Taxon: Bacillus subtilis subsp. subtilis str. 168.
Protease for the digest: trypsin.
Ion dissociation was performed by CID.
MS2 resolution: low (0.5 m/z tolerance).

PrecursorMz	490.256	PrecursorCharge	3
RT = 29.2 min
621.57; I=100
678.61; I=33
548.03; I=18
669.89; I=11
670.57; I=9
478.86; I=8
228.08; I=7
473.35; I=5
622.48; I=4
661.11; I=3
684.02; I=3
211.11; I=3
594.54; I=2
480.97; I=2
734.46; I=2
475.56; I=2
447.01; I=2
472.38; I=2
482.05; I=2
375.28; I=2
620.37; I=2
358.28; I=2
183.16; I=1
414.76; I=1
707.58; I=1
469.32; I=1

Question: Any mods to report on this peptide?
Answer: No, nothing to report.

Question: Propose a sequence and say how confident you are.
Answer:
1. LNFDSNALYRQK | near certain

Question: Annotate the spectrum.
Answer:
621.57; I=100 [y10++]
678.61; I=33 [y11++]
548.03; I=18 [y9++]
669.89; I=11 [n/a]
670.57; I=9 [n/a]
478.86; I=8 [n/a]
228.08; I=7 [b2+]
473.35; I=5 [b4-NH3+]
622.48; I=4 [n/a]
661.11; I=3 [n/a]
684.02; I=3 [n/a]
211.11; I=3 [b2-NH3+]
594.54; I=2 [y4+]
480.97; I=2 [n/a]
734.46; I=2 [n/a]
475.56; I=2 [n/a]
447.01; I=2 [n/a]
472.38; I=2 [n/a]
482.05; I=2 [n/a]
375.28; I=2 [n/a]
620.37; I=2 [n/a]
358.28; I=2 [n/a]
183.16; I=1 [n/a]
414.76; I=1 [n/a]
707.58; I=1 [n/a]
469.32; I=1 [n/a]

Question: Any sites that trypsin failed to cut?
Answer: After R10; 1 in total.

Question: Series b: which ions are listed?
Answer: b2.